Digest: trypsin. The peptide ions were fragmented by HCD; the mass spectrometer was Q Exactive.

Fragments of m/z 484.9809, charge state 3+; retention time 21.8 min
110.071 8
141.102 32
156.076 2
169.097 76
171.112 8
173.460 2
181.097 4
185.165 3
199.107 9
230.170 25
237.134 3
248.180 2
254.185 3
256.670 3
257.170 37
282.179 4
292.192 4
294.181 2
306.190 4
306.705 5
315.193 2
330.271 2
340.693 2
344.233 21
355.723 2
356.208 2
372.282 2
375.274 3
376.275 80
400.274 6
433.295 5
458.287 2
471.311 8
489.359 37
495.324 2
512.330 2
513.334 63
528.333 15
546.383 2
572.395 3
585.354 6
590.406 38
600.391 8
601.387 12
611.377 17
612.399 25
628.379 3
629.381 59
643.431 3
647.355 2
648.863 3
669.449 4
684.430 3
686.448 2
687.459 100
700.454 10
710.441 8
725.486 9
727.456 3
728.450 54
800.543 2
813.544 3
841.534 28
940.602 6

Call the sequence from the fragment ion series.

The precursor ion at m/z 484.9809 carries charge 3+, so its neutral mass is 1451.921 Da.

y series read C-terminus first; origin at water plus a proton (19.018):
y1 376.275: +357.257 = K(+229.16)
y2 513.334: +137.059 = H
y3 612.399: +99.065 = V
y4 725.486: +113.087 = L/I
The last y ion falls 727.44 short of MH+, which corresponds to a stretch of undetermined residues

b series from the N-terminal end, starting value H+ (1.007):
b2 400.274: +399.267 = perhaps A + V, or G + L/I, after taking off the terminal +229.16 (order unknown)
b3 471.311: +71.037 = A
b4 528.333: +57.022 = G
b5 629.381: +101.048 = T
b6 728.450: +99.069 = V
b7 841.534: +113.084 = L/I
b8 940.602: +99.068 = V
Gap from the last b ion to MH+ - H2O: 494.32 = perhaps H + K(+229.16) (order unknown)

From these steps alone: <gap 399.267>AGTVLVHK[+229.1629]. Mass does not tell L from I, so L stands for either.

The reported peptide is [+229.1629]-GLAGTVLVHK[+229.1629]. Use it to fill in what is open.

[+229.1629]-GL accounts for the 399.267 gap (calc. 399.268).
The peptide's calculated mass is 1451.923 Da.

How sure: secure
Labelled peaks: 376.275: y1+, 513.334: y2+, 629.381: b5+, 728.450: b6+, 257.170: y2++, 841.534: b7+, 612.399: y3+, 230.170: intact tag, 528.333: b4+, 601.387: a5+, 700.454: a6+, 725.486: y4+, 110.071: Imm-H, 471.311: b3+, 710.441: b6-H2O+, 400.274: b2+, 940.602: b8+, 306.705: y3++, 237.134: int(VH), 372.282: a2+, 495.324: y2-H2O+